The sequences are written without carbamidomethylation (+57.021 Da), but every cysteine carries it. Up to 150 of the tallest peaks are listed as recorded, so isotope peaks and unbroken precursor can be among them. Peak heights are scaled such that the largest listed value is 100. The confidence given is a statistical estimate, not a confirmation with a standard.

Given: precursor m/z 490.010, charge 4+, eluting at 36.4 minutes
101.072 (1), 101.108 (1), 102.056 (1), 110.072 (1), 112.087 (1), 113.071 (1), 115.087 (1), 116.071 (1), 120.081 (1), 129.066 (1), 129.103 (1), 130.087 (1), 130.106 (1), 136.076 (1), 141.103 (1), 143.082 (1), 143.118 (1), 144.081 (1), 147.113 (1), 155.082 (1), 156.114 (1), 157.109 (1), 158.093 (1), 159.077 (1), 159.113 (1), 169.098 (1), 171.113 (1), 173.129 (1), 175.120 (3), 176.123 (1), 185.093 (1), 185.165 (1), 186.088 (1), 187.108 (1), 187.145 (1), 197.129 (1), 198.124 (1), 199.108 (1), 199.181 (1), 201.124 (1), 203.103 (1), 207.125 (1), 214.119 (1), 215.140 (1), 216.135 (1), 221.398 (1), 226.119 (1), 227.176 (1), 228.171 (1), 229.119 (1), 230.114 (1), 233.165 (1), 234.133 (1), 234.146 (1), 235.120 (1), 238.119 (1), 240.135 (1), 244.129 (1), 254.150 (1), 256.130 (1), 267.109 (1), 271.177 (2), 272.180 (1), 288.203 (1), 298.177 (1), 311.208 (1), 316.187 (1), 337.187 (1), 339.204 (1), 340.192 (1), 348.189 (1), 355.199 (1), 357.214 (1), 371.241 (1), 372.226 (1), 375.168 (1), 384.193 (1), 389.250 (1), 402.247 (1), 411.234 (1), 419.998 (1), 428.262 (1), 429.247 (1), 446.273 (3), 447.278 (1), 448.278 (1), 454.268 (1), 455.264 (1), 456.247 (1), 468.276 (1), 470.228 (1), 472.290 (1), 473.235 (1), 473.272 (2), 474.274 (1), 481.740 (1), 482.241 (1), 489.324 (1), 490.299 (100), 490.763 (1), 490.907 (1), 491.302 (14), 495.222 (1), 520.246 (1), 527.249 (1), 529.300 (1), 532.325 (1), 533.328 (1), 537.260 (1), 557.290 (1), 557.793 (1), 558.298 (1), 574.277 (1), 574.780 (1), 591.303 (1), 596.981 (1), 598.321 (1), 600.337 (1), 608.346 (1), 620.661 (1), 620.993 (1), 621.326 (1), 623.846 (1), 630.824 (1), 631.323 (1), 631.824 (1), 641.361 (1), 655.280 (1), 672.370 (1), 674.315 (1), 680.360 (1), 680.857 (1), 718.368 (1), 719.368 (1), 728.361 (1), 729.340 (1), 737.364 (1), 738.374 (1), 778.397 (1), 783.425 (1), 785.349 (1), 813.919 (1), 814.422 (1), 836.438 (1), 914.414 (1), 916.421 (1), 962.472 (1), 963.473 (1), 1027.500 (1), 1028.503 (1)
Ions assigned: 147.113 y1, 234.146 y2, 591.303 y5, 728.361 y6, 962.472 y8, 481.740 y8++, 574.277 y10++, 630.824 y11++, 680.360 y12++, 596.981 y16+++, 620.661 y17+++, 169.098 b2, 256.130 b3, 355.199 b4, 470.228 b5, 598.321 b6, 456.247 b13+++, 129.103 y1-H2O, 130.087 y1-NH3, 216.135 y2-H2O, 537.260 y9-NH3++, 238.119 b3-H2O, 337.187 b4-H2O, 340.192 b7-H2O++, 141.103 a2, 101.072 imm(Q), 101.108 imm(K), 102.056 imm(E), 110.072 imm(H), 130.106 y1-H2O iso1, 482.241 y8++ iso1, 620.993 y17+++ iso1, 621.326 y17+++ iso2, 631.323 y11++ iso1, 631.824 y11++ iso2, 963.473 y8 iso1
Interpretation: PASVDKVLGQPHHELDSK
ID confidence: almost certain, 99%
Elemental formula: C85H137N25O28
Explained intensity: 5%
From protein: RNA-binding protein Musashi homolog 2 (MSI2, Q96DH6)
Neutral mass: 1956.011 Da
Order not shown by the fragments: G9-Q10, P11-H12, E14-D16

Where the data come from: organism=Homo sapiens. Conditions of this sample: material: bladder tissue; method: LC-MS/MS, Q Exactive HF. Precursors were fragmented using HCD.